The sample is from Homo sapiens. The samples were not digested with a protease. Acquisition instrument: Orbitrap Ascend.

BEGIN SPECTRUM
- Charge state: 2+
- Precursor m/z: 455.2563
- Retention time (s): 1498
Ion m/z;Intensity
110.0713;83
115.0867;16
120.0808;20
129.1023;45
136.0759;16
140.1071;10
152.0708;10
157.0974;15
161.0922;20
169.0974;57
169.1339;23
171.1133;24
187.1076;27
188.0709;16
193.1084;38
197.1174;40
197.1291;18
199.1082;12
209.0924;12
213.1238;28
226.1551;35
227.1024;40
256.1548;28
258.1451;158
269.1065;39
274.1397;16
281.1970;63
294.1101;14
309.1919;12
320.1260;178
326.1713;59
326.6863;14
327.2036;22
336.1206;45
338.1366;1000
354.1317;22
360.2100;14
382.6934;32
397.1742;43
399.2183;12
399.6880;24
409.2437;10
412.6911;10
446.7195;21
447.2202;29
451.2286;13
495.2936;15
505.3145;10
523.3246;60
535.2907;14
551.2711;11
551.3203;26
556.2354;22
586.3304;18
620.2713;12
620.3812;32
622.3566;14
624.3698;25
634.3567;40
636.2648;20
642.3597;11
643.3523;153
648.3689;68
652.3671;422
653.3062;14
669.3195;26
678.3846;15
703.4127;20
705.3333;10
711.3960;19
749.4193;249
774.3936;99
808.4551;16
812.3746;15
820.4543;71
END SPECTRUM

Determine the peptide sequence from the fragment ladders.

The precursor's neutral mass is 908.498 Da, given m/z 455.2563 and charge 2+.

y-ion series, C-terminus onward, starting at 19.018 (water plus a proton):
y2 161.0922: +142.0744 = a gap consistent with A + A
y3 258.1451: +97.0529 = P
y ion 808.4551: +550.3100 = an unread stretch
Remaining mass between the last y ion and MH+: 101.05 = T

Take a proton (1.007) as the start and read the b series from the N-terminus:
b2 199.1082: +198.1009 = perhaps P + T (order unknown)
b3 327.2036: +128.0954 = K
b5 523.3246: +196.1210 = perhaps P + V (order unknown)
b6 652.3671: +129.0425 = E
b7 749.4193: +97.0522 = P
b8 820.4543: +71.0350 = A
Step from the last b ion to MH+ less water: 71.04 = A

Given the precursor mass, the b ion at 199.1082 and the y ion at 808.4551 break bonds that are 97.05 apart: P

Result: TPK<gap 196.1210>EPAA, incomplete where a mass is shown.

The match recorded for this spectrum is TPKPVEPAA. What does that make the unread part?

The gap of 196.1210 is PV, calculated 196.121.
Peptide mass: 908.497 Da (calculated).

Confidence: 99%
Peak labels:
161.09,y2
171.11,a2
199.11,b2
258.15,y3
309.19,b3-H2O
326.17,int. PVE
326.69,b6 2+
327.20,b3
505.31,b5-H2O
523.32,b5
551.32,int. PKPVE
624.37,a6
634.36,b6-H2O
648.37,int. PKPVEP
652.37,b6
749.42,b7
808.46,y8
820.45,b8